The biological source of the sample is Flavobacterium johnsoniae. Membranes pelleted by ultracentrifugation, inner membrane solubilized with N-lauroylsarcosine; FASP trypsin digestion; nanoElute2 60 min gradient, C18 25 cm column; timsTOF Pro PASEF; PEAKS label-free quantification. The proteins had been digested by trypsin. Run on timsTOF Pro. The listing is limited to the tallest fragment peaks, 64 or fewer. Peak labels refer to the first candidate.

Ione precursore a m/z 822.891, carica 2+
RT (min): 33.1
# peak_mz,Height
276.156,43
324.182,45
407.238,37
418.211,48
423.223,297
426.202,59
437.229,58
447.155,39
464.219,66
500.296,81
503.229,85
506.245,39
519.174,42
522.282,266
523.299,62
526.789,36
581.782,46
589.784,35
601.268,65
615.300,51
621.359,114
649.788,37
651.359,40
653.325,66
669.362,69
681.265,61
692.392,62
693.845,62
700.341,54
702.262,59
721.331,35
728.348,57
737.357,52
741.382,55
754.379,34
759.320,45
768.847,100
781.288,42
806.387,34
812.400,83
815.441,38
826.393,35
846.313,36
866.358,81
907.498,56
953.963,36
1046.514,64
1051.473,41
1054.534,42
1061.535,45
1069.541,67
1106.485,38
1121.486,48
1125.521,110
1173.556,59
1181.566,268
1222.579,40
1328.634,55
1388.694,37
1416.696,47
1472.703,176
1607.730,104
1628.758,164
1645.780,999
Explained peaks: y2 (276.16); y3 (423.22); y4 (522.28); y5 (621.36); y6 (692.39); y8 (907.50); y11 (1181.57); y12 (1328.63); y14 (1472.70); b5 (464.22); b6-H2O (503.23)
Peptide: TASGFGGC[Carbamidomethyl]NTAVVFEK, secure, 99%
Formula: C71H109N19O24S | Bonds covered: 9 of 15 | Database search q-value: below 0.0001 | Precursor neutral mass: 1643.767 Da | Order taken from the database: T1-A2, S3-G4, G6-C8, N9-T10, E15-K16
Further peaks fit a co-eluting peptide: VQIEQAYGTYIDSR (2+, m/z 821.91): y5 (653.33); b6 (669.36); y6 (754.38); y10 (1173.56)